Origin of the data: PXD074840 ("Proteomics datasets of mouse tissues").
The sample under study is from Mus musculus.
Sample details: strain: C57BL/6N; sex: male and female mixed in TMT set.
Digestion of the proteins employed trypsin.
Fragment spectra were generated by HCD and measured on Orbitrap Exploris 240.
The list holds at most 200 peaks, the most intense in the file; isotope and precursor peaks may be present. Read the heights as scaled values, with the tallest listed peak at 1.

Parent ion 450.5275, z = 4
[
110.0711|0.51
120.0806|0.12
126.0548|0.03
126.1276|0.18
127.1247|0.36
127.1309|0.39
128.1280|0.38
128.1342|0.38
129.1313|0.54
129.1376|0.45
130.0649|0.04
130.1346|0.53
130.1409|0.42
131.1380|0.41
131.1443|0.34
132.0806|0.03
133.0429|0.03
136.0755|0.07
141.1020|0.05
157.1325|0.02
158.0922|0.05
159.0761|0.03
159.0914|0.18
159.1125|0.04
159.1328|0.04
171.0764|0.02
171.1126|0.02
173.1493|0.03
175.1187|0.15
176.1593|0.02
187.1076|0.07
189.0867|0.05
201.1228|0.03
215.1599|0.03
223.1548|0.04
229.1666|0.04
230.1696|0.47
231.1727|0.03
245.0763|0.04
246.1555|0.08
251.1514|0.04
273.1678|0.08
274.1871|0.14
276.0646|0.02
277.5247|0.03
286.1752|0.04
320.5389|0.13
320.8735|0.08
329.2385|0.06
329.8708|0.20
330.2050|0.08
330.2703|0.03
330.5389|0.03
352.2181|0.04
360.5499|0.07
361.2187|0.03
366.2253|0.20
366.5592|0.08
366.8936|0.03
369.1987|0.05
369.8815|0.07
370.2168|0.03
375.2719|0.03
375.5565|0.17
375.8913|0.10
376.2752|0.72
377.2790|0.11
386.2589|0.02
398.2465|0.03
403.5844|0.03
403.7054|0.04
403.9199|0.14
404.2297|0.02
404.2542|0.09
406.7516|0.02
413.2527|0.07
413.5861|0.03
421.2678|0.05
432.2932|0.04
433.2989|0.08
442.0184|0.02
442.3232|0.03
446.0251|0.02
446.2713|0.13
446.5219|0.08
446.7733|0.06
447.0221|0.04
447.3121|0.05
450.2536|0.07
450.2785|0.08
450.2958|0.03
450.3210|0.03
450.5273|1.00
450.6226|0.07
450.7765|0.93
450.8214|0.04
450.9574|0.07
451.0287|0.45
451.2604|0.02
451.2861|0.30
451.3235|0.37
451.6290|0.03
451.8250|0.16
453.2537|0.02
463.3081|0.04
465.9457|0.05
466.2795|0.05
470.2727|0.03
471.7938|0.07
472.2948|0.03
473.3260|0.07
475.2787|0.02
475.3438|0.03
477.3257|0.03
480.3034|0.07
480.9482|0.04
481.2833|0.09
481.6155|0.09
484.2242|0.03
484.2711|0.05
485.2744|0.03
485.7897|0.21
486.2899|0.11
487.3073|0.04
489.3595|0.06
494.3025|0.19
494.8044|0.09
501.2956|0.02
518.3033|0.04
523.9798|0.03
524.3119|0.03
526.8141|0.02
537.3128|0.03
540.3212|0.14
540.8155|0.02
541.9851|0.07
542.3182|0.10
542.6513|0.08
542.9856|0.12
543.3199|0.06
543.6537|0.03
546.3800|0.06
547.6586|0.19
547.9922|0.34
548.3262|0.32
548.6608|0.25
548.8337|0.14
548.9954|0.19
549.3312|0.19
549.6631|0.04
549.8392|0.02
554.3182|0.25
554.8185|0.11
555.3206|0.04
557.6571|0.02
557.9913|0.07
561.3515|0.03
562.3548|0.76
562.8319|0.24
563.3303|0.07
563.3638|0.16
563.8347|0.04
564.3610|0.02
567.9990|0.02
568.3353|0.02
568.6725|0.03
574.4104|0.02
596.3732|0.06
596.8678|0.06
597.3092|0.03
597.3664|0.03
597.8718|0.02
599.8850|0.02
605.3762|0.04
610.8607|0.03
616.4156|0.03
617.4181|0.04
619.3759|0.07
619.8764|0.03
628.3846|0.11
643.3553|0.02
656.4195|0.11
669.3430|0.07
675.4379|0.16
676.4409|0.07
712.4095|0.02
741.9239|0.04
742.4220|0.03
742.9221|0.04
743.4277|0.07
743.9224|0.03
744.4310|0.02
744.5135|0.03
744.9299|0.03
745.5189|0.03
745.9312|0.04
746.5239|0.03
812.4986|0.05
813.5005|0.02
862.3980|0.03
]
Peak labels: 450.53 is parent 4+ | 450.78 is parent 4+ isotope | 562.35 is y2 | 376.28 is y1 | 129.13 is reporter | 130.13 is reporter | 110.07 is Imm-H | 230.17 is intact tag | 451.03 is parent 4+ 2nd isotope | 129.14 is reporter | 130.14 is reporter | 131.14 is reporter | 127.13 is reporter | 128.13 is reporter | 128.13 is reporter | 127.12 is reporter | 131.14 is reporter | 554.32 is b5-NH3 2+ | 562.83 is b5 2+ | 485.79 is b4-NH3 2+ | 329.87 is b4 3+ | 494.30 is b4 2+ | 126.13 is reporter | 159.09 is Imm-W | 375.56 is b5 3+ | 675.44 is y3 | 446.27 is parent-NH3 4+ | 377.28 is y1 isotope | 486.29 is b4-NH3 2+ isotope | 554.82 is b5-NH3 2+ isotope | 375.89 is b5 3+ isotope | 494.80 is b4 2+ isotope | 273.17 is y2-NH3 2+ | 330.21 is b4 3+ isotope | 446.52 is parent-NH3 4+ isotope | 563.33 is b5 2+ isotope | 619.38 is b6 2+ | 676.44 is y3 isotope | 413.25 is b6 3+ | 446.77 is parent-NH3 4+ 2nd isotope | 421.27 is b3-NH3 2+ | 484.27 is b2-NH3 | 812.50 is y4 | 563.83 is b5 2+ 2nd isotope | 487.31 is int K[+229.1629]E | 251.15 is b2 2+ | 447.02 is parent-NH3 4+ 3rd isotope | 555.32 is b5-NH3 2+ 2nd isotope | 610.86 is b6-NH3 2+ | 330.54 is b4 3+ 2nd isotope | 413.59 is b6 3+ isotope | 485.27 is b2-NH3 isotope | 619.88 is b6 2+ isotope | 231.17 is intact tag isotope | 446.03 is parent-H2O 4+ | 501.30 is b2 | 406.75 is y4 2+ | 813.50 is y4 isotope | 712.41 is b7 2+ | 475.28 is b7 3+
Possible identities:
1. [+229.1629]-RDK[+229.1629]EHLWK[+229.1629] (almost certain)
PTMs: a TMT 6/10/11-plex tag on the N-terminus, a TMT 6/10/11-plex tag on K3 and a TMT 6/10/11-plex tag on K8; Matched intensity: 59%; Bond coverage: 5 of 7; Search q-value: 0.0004; Organism: Mus musculus; Precursor neutral mass: 1798.081 Da